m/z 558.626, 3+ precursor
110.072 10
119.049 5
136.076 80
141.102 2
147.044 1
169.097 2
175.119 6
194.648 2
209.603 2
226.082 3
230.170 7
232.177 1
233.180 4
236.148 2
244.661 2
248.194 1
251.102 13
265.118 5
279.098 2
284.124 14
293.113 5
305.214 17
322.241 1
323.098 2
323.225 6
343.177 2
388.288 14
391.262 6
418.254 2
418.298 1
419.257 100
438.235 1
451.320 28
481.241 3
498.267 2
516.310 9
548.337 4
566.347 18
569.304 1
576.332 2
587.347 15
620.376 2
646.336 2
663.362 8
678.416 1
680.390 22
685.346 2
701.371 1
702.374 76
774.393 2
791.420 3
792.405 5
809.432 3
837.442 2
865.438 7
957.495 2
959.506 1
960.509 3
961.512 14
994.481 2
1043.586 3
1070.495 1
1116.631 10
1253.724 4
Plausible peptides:
1) [TMTpro]-NPADYENDK[TMTpro] (99%)
Mods: a TMTpro tag on the N-terminus and a TMTpro tag on K9
Theoretical neutral mass: 1672.8554 Da
Matched intensity: 78%
Bond coverage: 8 of 8
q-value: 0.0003
Taxon: Python bivittatus
Precursor neutral mass: 1672.856 Da
Order not shown by the fragments: none
Annotation:
136.076,imm Y
141.102,int PA-CO
169.097,int PA
251.102,int DY-CO
265.118,int YE-CO
279.098,int DY
284.124,int PAD
293.113,int YE
305.214,tag ion
391.262,a1+
419.257,b1+
451.320,y1+
516.310,b2+
548.337,y2-H2O+
566.347,y2+
587.347,b3+
663.362,y3-NH3+
680.390,y3+
685.346,b4-NH3+
702.374,b4+
791.420,y4-H2O+
792.405,y4-NH3+
809.432,y4+
837.442,a5+
865.438,b5+
994.481,b6+
1070.495,y6-NH3+

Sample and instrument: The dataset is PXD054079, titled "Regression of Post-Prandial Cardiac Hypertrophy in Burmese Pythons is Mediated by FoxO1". The sample analysed here came from Python bivittatus. The sample: material: heart ventricle tissue; mixed: pooled feeding timepoints (TMT multiplex). The digest was prepared with trypsin. The instrument used was Q Exactive HF-X. Multiply charged fragments may be listed at their singly charged m/z, since the data were charge-deconvoluted.